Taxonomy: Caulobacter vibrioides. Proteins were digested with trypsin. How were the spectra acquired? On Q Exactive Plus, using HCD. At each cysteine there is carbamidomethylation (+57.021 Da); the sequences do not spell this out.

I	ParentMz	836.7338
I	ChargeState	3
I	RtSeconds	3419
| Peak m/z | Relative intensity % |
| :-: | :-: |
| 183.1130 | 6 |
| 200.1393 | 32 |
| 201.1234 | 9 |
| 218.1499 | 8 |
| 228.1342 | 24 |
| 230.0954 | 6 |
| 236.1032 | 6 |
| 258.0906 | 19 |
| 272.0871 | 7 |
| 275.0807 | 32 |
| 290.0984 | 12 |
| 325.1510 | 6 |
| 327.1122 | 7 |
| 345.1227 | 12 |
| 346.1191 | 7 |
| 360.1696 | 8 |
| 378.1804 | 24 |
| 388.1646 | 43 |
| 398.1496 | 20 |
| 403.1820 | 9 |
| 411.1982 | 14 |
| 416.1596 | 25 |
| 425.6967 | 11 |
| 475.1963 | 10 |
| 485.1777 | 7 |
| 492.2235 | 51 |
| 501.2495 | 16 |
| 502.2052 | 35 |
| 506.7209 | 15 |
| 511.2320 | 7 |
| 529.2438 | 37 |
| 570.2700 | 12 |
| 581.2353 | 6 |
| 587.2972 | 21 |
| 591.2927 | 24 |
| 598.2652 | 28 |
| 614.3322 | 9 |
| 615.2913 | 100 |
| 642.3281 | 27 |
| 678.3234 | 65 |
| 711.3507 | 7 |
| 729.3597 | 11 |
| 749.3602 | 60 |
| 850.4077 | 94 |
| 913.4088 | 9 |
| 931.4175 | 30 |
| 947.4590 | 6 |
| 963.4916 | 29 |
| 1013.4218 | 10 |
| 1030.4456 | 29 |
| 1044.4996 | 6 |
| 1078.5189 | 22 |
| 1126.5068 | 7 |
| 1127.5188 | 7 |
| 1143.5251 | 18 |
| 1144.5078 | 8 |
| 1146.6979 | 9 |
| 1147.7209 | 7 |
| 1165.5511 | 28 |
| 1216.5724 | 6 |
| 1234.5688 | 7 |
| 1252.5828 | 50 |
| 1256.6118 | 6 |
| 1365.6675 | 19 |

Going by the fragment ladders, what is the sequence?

Converting the precursor at m/z 836.7338 (3+) to neutral mass gives 2507.180 Da.

The y series is read from the C-terminus and starts from water plus a proton (19.018):
y2 218.1499: +199.1321 = a gap (could be A + K, in either order)
y3 378.1804: +160.0305 = C(+57.02)
y4 492.2235: +114.0431 = N
y5 591.2927: +99.0692 = V
y6 678.3234: +87.0307 = S
y7 749.3602: +71.0368 = A
y8 850.4077: +101.0475 = T
y9 963.4916: +113.0839 = L/I
y10 1078.5189: +115.0273 = D
y11 1165.5511: +87.0322 = S
y12 1252.5828: +87.0317 = S
y13 1365.6675: +113.0847 = L/I
MH+ - last y ion: 1142.52 = a gap (residues unknown)

The b ions, taken from the N-terminus, build up from a proton (1.007):
b2 228.1342: +227.1269 = a gap (could be A + R, or L/I + N, or Q + V, in either order)
b3 388.1646: +160.0304 = C(+57.02)
b4 502.2052: +114.0406 = N
b5 615.2913: +113.0861 = L/I
b 1030.4456: +415.1543 = a gap (residues unknown)
b 1143.5251: +113.0795 = L/I
b 1256.6118: +113.0867 = L/I

So far the sequence reads [gap 227.1269]CNL[gap 415.1543]LLSSDLTASVNC[gap 199.1321], with masses in place of the unread parts. Any L could be I.

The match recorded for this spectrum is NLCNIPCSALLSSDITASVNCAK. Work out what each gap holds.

NL weighs 227.127, for the gap of 227.1269.
PC[Carbamidomethyl]SA weighs 415.153, for the gap of 415.1543.
AK weighs 199.132, for the gap of 199.1321.
Peptide mass: 2507.182 Da (calculated).

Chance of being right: 99%
Fragment matches: 615.2913 is b5 | 850.4077 is y8 | 678.3234 is y6 | 749.3602 is y7 | 492.2235 is y4 | 1252.5828 is y12 | 388.1646 is b3 | 529.2438 is internal PCSAL | 502.2052 is b4 | 275.0807 is internal CN | 200.1393 is a2 | 1030.4456 is b9 | 963.4916 is y9 | 598.2652 is b5-NH3 | 1165.5511 is y11 | 642.3281 is internal PCSALL | 416.1596 is internal PCSA | 228.1342 is b2 | 591.2927 is y5 | 378.1804 is y3 | 1078.5189 is y10 | 587.2972 is a5 | 1365.6675 is y13 | 258.0906 is internal PC | 1143.5251 is b10 | 501.2495 is internal LCNI | 345.1227 is internal PCS | 290.0984 is internal SSD | 475.1963 is y4-NH3 | 1013.4218 is b9-NH3 | 201.1234 is y2-NH3 | 403.1820 is internal LSSD | 360.1696 is a3 | 218.1499 is y2 | 1127.5188 is b10-NH3 isotope | 346.1191 is internal NCA | 485.1777 is b4-NH3 | 1126.5068 is b10-NH3 | 1234.5688 is y12-H2O | 272.0871 is internal SSD-H2O | 327.1122 is internal PCS-H2O | 230.0954 is internal PC-CO | 947.4590 is y18++ | 1256.6118 is b11